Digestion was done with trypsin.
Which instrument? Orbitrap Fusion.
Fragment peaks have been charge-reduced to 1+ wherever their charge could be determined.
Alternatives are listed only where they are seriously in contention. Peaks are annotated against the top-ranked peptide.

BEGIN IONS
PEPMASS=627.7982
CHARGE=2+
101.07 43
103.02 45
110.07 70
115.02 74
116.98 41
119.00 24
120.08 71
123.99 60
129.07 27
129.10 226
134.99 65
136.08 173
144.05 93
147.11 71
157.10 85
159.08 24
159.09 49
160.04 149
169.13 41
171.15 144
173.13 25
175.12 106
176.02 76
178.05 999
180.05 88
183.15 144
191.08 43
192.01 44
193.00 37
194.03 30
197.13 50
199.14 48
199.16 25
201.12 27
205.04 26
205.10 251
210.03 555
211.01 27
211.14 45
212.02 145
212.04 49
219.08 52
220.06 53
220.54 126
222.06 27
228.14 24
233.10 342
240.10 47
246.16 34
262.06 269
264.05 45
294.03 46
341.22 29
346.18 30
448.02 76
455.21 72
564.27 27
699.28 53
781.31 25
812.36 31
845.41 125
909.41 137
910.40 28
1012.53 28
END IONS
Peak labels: 147.11 (y1), 699.28 (y6), 812.36 (y7), 909.41 (y8), 455.21 (y8 2+), 233.10 (b2), 346.18 (b3), 129.10 (y1-H2O), 845.41 (y8-CH4SO), 205.10 (a2)
Assignment: TMIPLGSC[Carbamidomethyl]TM[Oxidation]K
P(correct): 99%
Modified residues: carbamidomethylation on C8 and oxidation on M10
Elemental formula: C51H91N13O17S3
Bonds covered: 5 of 10
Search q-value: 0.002
Precursor neutral mass: 1253.582 Da
Order not shown by the fragments: T1-M2, G6-M10